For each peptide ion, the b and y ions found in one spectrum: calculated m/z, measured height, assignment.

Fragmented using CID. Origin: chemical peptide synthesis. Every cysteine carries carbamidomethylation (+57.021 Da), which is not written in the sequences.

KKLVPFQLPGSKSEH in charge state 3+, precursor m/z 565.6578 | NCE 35
(235.178 1) b4^2
(257.197 3) b2
(285.119 2) y2
(294.143 1) y5^2
(322.654 1) y6^2
(357.239 2) b6^2
(370.281 3) b3
(371.180 50) y7^2
(372.151 20) y3
(421.268 16) b7^2
(427.722 14) y8^2
(469.350 31) b4
(477.810 68) b8^2
(491.751 3) y9^2
(500.246 4) y4
(526.337 4) b9^2
(566.402 1) b5
(587.278 4) y5
(598.364 2) b11^2
(613.812 23) y11^2
(644.300 9) y6
(662.411 3) b12^2
(663.346 12) y12^2
(713.471 4) b6
(719.888 28) y13^2
(741.353 100) y7
(770.448 26) b14^2
(783.936 67) y14^2
(841.529 8) b7
(854.437 12) y8
(954.614 21) b8
(982.495 1) y9
(1108.688 1) b10
(1129.564 1) y10
(1195.720 1) b11
(1226.616 2) y11
(1323.815 1) b12
(1410.847 1) b13
(1566.864 1) y14

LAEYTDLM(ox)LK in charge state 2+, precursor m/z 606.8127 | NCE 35
(185.128 21) b2
(260.197 13) y2
(314.171 29) b3
(318.175 1) y5^2
(368.699 6) y6^2
(407.232 28) y3
(450.231 10) y7^2
(477.234 23) b4
(514.752 30) y8^2
(520.316 25) y4
(550.271 14) y9^2
(578.282 17) b5
(635.343 50) y5
(693.309 12) b6
(736.391 100) y6
(806.393 8) b7
(899.454 97) y7
(953.428 9) b8
(1028.497 90) y8
(1066.513 9) b9
(1099.534 14) y9

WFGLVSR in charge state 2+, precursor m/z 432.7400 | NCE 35
(175.119 1) y1
(262.151 5) y2
(266.166 1) y5^2
(334.155 38) b2
(339.700 1) y6^2
(361.219 13) y3
(391.176 3) b3
(474.303 5) y4
(504.261 6) b4
(531.325 100) y5
(603.329 2) b5
(678.393 8) y6
(690.361 1) b6

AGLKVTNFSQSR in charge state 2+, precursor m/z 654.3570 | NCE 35
(242.150 10) b3
(262.151 5) y2
(369.680 7) y6^2
(370.245 19) b4
(390.210 8) y3
(420.204 12) y7^2
(469.313 45) b5
(477.242 23) y4
(533.786 31) y9^2
(567.301 34) b11^2
(570.361 27) b6
(590.328 92) y10^2
(618.838 38) y11^2
(624.310 97) y5
(684.404 10) b7
(738.353 38) y6
(831.472 14) b8
(839.401 100) y7
(918.504 14) b9
(938.469 77) y8
(1046.563 10) b10
(1066.564 9) y9
(1133.595 10) b11
(1179.648 9) y10

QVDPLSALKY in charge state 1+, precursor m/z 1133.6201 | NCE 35
(343.161 1) b3
(423.260 9) y3
(440.214 1) b4
(494.297 2) y4
(553.298 1) b5
(581.329 5) y5
(640.330 2) b6
(694.413 4) y6
(711.367 10) b7
(791.466 100) y7
(824.451 28) b8
(906.493 7) y8
(952.546 6) b9
(1005.562 1) y9

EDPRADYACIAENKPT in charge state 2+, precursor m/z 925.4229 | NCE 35
(342.130 1) b3
(345.213 1) y3
(459.256 1) y4
(498.231 1) b4
(502.247 1) y9^2
(569.268 1) b5
(588.299 1) y5
(596.259 1) b10^2
(631.777 1) b11^2
(641.293 1) y11^2
(659.336 1) y6
(676.811 1) y12^2
(684.295 1) b6
(696.298 1) b12^2
(753.320 1) b13^2
(754.862 1) y13^2
(772.420 1) y7
(803.388 100) y14^2
(817.367 1) b14^2
(847.358 1) b7
(860.902 1) y15^2
(865.894 1) b15^2
(918.395 1) b8
(932.451 1) y8
(1003.488 1) y9
(1078.426 1) b9
(1166.551 2) y10
(1191.510 2) b10
(1262.547 2) b11
(1281.578 1) y11
(1352.615 1) y12
(1391.590 2) b12
(1505.633 1) b13
(1633.728 1) b14

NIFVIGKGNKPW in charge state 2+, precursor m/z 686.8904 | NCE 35
(205.097 3) y1
(228.134 13) b2
(302.150 69) y2
(365.206 1) y6^2
(375.203 63) b3
(393.716 1) y7^2
(415.250 1) b8^2
(430.245 5) y3
(450.259 6) y8^2
(472.272 1) b9^2
(474.271 42) b4
(499.793 8) y9^2
(536.319 1) b10^2
(544.288 3) y4
(573.327 100) y10^2
(584.846 10) b11^2
(587.355 16) b5
(601.309 32) y5
(629.869 7) y11^2
(644.377 5) b6
(729.404 17) y6
(772.472 5) b7
(786.426 77) y7
(829.493 4) b8
(899.510 68) y8
(943.536 11) b9
(998.578 30) y9
(1071.631 71) b10
(1145.647 31) y10
(1168.684 1) b11

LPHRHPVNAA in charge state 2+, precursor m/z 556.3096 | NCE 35
(211.144 1) b2
(275.135 3) y3
(348.203 2) b3
(369.712 1) b6^2
(419.246 1) b7^2
(451.241 100) y8^2
(471.256 10) y5
(476.267 44) b8^2
(499.768 21) y9^2
(504.304 4) b4
(511.786 32) b9^2
(608.315 1) y6
(641.363 17) b5
(738.416 1) b6
(764.416 4) y7
(837.484 5) b7
(901.475 6) y8
(998.528 1) y9
(1022.564 1) b9

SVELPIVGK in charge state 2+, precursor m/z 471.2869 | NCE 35
(147.113 1) y1
(187.108 29) b2
(204.134 4) y2
(257.173 1) y5^2
(303.203 2) y3
(313.715 1) y6^2
(316.150 8) b3
(378.237 3) y7^2
(416.287 1) y4
(427.771 2) y8^2
(429.234 9) b4
(513.340 18) y5
(526.287 1) b5
(626.424 16) y6
(639.371 1) b6
(738.440 4) b7
(755.466 100) y7
(795.461 1) b8

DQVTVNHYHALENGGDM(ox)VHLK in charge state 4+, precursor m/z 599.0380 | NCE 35
(199.132 1) y3^2
(215.125 1) y5^3
(244.093 23) b2
(260.197 3) y2
(272.474 2) y7^3
(322.183 2) y5^2
(329.496 1) y9^3
(343.161 8) b3
(365.505 1) b9^3
(372.510 1) y10^3
(379.697 2) y6^2
(389.184 2) b10^3
(397.256 4) y3
(397.693 4) b7^2
(408.208 3) y7^2
(410.205 3) y11^3
(433.884 2) y12^3
(436.718 4) y8^2
(444.209 3) b4
(479.225 2) b8^2
(479.570 2) y13^3
(493.740 6) y9^2
(496.324 6) y4
(507.908 4) b13^3
(526.915 5) b14^3
(533.924 10) y14^3
(543.277 4) b5
(545.922 7) b15^3
(547.754 7) b9^2
(558.261 6) y10^2
(579.611 15) y15^3
(583.273 35) b10^2
(584.264 13) b16^3
(614.803 4) y11^2
(617.625 9) y16^3
(633.276 3) b17^3
(643.360 5) y5
(650.648 22) y17^3
(657.320 6) b6
(666.299 4) b18^3
(684.330 100) y18^3
(704.336 9) b12^2
(711.985 41) b19^3
(749.680 10) b20^3
(758.387 5) y6
(760.039 10) y20^3
(761.358 8) b13^2
(789.868 5) b14^2
(794.379 3) b7
(800.383 4) y14^2
(815.408 8) y7
(818.379 4) b15^2
(872.429 3) y8
(875.893 3) b16^2
(925.934 2) y16^2
(949.410 2) b17^2
(957.442 1) b8
(975.468 1) y17^2
(986.472 3) y9
(998.945 1) b18^2
(1067.474 1) b19^2
(1075.526 1) y19^2
(1094.501 1) b9
(1115.515 2) y10
(1139.555 1) y20^2
(1165.538 1) b10
(1228.599 1) y11
(1278.623 1) b11
(1299.636 1) y12
(1436.695 1) y13
(1521.708 1) b13

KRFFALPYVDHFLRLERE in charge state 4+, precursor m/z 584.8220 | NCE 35
(216.640 1) b3^2
(217.106 1) y3^2
(217.464 1) b5^3
(234.801 1) y5^3
(255.159 1) b6^3
(285.203 1) b2
(287.510 1) b7^3
(290.174 1) b4^2
(304.162 1) y2
(321.519 1) y7^3
(325.692 1) b5^2
(351.698 1) y5^2
(367.205 2) y8^3
(374.887 1) b9^3
(382.234 17) b6^2
(405.547 1) y9^3
(408.240 1) y6^2
(413.229 1) b10^3
(430.761 4) b7^2
(432.272 1) b3
(433.204 1) y3
(438.570 2) y10^3
(458.915 1) b11^3
(481.775 2) y7^2
(492.925 1) y11^3
(512.292 4) b8^2
(545.633 1) b13^3
(546.288 1) y4
(550.304 21) y8^2
(561.827 3) b9^2
(562.970 7) y13^3
(579.340 1) b4
(586.649 1) y14^3
(597.667 1) b14^3
(607.817 9) y9^2
(619.340 7) b10^2
(635.361 1) b15^3
(635.672 1) y15^3
(650.377 5) b5
(657.352 21) y10^2
(678.375 1) b16^3
(684.695 1) y16^3
(687.870 1) b11^2
(702.389 1) y5
(730.409 1) b17^3
(736.729 2) y17^3
(738.883 22) y11^2
(761.404 1) b12^2
(763.461 31) b6
(787.410 100) y12^2
(815.473 1) y6
(843.952 2) y13^2
(860.514 1) b7
(879.470 1) y14^2
(952.538 1) b15^2
(962.542 1) y7
(1023.577 1) b8
(1026.539 1) y16^2
(1099.601 1) y8
(1122.646 1) b9
(1237.673 1) b10
(1313.696 1) y10

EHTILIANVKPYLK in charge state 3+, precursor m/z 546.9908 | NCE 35
(241.124 1) b4^2
(260.197 1) y2
(267.109 10) b2
(324.708 1) y5^2
(354.208 1) b6^2
(368.156 2) b3
(374.242 1) y6^2
(423.260 1) y3
(431.263 4) y7^2
(446.748 1) b8^2
(466.782 16) y8^2
(481.241 1) b4
(496.282 1) b9^2
(520.313 9) y4
(523.324 19) y9^2
(560.330 1) b10^2
(579.866 32) y10^2
(594.325 2) b5
(636.408 28) y11^2
(648.408 7) y5
(686.932 100) y12^2
(690.388 2) b12^2
(707.409 4) b6
(746.930 6) b13^2
(755.461 1) y13^2
(778.446 1) b7
(861.519 2) y7
(892.489 1) b8
(932.556 2) y8
(991.557 1) b9
(1045.641 1) y9
(1158.724 1) y10
(1271.809 1) y11

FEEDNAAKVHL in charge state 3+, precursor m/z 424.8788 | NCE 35
(132.102 1) y1
(269.161 2) y2
(277.118 26) b2
(284.184 1) y5^2
(319.703 1) y6^2
(368.229 4) y3
(376.724 11) y7^2
(406.161 3) b3
(434.238 5) y8^2
(453.204 1) b8^2
(496.324 2) y4
(498.759 100) y9^2
(521.188 3) b4
(563.280 37) y10^2
(567.361 4) y5
(571.267 13) b10^2
(635.231 1) b5
(638.398 1) y6
(706.268 1) b6
(752.441 1) y7
(777.305 1) b7
(867.468 1) y8
(905.400 1) b8
(1004.468 1) b9